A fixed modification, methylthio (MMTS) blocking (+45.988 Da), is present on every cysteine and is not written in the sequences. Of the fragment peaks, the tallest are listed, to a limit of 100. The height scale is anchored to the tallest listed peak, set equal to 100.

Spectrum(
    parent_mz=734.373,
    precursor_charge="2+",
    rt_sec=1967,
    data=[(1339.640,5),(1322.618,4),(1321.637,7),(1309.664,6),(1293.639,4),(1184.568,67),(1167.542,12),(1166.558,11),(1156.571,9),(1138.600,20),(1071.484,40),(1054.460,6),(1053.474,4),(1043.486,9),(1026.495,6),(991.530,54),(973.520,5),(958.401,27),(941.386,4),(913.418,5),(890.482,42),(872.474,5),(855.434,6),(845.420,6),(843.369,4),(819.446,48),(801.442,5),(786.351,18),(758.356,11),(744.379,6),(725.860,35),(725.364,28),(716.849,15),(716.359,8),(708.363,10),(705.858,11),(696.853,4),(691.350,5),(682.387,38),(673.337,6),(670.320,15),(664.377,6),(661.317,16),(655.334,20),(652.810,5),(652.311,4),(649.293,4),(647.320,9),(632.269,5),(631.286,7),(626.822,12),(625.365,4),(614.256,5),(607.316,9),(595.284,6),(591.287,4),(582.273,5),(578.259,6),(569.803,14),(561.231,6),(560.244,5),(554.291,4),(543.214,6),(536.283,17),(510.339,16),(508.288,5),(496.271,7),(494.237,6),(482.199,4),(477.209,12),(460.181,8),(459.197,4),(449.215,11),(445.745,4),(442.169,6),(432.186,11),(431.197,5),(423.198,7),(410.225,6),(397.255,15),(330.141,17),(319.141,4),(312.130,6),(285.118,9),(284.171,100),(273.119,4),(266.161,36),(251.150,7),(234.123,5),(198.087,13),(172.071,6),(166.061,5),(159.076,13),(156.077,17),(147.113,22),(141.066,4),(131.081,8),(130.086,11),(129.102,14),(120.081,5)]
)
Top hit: GTGNFTAHGDIIHK (prob. 99%)
PTMs: none
Molecular formula: C64H98N20O20
Calculated mass: 1466.7266 Da
Share of listed intensity explained: 81%
Bond coverage: 13 of 13
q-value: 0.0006
Annotated peaks: {"284.171": "y2", "1184.568": "b12", "991.530": "y9", "819.446": "y7", "890.482": "y8", "1071.484": "b11", "682.387": "y6", "266.161": "y2-H2O", "725.860": "parent-NH3++", "725.364": "parent-H2O++", "958.401": "b10", "147.113": "y1", "1138.600": "y10", "655.334": "y12++", "786.351": "b8", "330.141": "b4", "661.317": "b13++", "510.339": "y4", "397.255": "y3", "129.102": "y1-H2O", "569.803": "y10++", "198.087": "b3-H2O", "159.076": "b2", "1167.542": "b12-NH3", "477.209": "b5", "626.822": "y11++", "758.356": "a8", "130.086": "y1-NH3", "1166.558": "b12-H2O", "449.215": "a5", "705.858": "y13++", "1043.486": "a11", "1156.571": "a12", "460.181": "b5-NH3", "131.081": "a2", "251.150": "IH internal", "631.286": "b7-H2O", "1321.637": "b13", "496.271": "y9++", "423.198": "HGDI internal", "1309.664": "y12", "1054.460": "b11-NH3", "578.259": "b6", "561.231": "b6-NH3", "410.225": "y7++", "664.377": "y6-H2O", "172.071": "GN internal", "312.130": "b4-H2O", "120.081": "F immonium", "973.520": "y9-H2O", "872.474": "y8-H2O", "652.810": "b13-NH3++", "632.269": "b7-NH3", "801.442": "y7-H2O", "560.244": "b6-H2O", "1293.639": "a13", "141.066": "b2-H2O", "459.197": "b5-H2O", "625.365": "y5", "273.119": "TGN internal", "843.369": "b9", "445.745": "y8++", "652.311": "b13-H2O++", "696.853": "y13-H2O++", "649.293": "b7", "1053.474": "b11-H2O", "319.141": "GNF internal"}

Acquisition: Digestion was done with trypsin. The data were collected using HCD fragmentation.